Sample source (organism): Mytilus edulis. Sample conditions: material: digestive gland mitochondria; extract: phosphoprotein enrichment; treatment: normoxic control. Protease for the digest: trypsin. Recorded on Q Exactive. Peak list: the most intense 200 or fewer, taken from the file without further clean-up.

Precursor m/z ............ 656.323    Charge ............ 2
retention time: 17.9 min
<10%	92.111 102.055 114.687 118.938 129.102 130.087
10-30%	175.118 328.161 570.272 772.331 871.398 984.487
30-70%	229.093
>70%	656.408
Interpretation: NNVIVSDSGNHR (prob. 99%)
Mods: none | Calculated monoisotopic mass: 1310.6327 Da | Matched intensity: 52%
Marked peaks: 175.12: y1, 229.09: b2, 328.16: b3, 570.27: y5, 772.33: y7, 871.40: y8, 984.49: y9